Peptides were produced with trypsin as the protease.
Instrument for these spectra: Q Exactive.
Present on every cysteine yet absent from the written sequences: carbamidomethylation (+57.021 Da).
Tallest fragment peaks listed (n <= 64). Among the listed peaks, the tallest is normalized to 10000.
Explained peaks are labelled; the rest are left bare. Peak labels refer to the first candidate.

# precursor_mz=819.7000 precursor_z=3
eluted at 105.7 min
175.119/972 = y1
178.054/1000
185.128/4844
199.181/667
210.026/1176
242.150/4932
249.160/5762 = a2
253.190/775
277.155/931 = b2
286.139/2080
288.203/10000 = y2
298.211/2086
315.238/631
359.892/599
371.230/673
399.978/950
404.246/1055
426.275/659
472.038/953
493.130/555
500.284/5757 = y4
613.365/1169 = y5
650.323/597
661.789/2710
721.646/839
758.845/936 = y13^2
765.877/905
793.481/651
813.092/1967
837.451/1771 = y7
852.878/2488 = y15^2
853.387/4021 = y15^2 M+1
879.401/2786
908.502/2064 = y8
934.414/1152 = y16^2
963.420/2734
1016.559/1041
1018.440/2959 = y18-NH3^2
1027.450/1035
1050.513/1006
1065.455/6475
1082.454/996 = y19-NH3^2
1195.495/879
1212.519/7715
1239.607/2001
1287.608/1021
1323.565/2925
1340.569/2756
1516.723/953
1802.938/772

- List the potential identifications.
  YIQQGYGMTECSMASHLPDLR (very strong)

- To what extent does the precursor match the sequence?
  Theory gives m/z 819.7047; the error is then -5.7 ppm.

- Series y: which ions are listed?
  y1, y2, y4, y5, y7, y8, y13, y15 and y16.

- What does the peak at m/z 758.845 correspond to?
  The peak at m/z 758.845 is the ion y13^2, which here means the last 13 residues (TECSMASHLPDLR), charge 2+.